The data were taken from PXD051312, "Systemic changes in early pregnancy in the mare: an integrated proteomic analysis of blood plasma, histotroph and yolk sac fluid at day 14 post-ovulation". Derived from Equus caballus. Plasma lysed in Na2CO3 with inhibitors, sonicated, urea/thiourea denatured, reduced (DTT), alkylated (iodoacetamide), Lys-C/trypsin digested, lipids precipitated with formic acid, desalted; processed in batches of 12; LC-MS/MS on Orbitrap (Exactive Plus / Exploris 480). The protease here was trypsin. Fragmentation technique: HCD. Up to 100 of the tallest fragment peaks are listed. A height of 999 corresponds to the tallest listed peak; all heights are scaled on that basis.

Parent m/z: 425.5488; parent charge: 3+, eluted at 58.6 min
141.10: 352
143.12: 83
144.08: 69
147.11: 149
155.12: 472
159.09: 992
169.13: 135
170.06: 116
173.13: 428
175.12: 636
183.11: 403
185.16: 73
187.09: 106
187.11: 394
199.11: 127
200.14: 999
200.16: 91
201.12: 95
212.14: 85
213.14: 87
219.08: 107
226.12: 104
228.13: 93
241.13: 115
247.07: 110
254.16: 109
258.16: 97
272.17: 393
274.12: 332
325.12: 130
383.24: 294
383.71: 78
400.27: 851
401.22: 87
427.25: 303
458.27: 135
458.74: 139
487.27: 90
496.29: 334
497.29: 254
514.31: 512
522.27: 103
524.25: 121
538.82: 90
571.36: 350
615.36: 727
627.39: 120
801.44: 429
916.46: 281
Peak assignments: y1 +K (147.11); y3 +PR (400.27); y4 +N (514.31); y5 +T (615.36); y6 +W (801.44); y6++ (401.22); y7 +D (916.46); y7++ (458.74); y8++ +M (524.25); b2 +NL (228.13); y3-NH3 (383.24); y4-NH3 (497.29); a2 (200.14); int(MD-CO) (219.08); int(MD) (247.07); int(PR) (254.16); imm W (159.09)
Potential peptides:
* NLMDWTNPRK | near certain
Modifications: none
Elemental formula: C55H87N17O16S
Calculated monoisotopic mass: 1273.6237 Da
Mass error: +0.6 ppm
Cleavages seen: 7 of 9
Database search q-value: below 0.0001
Protein: Serpin B7 (SERPINB7, A0A9L0RSB8)
Species: Equus caballus
Measured neutral mass: 1273.625 Da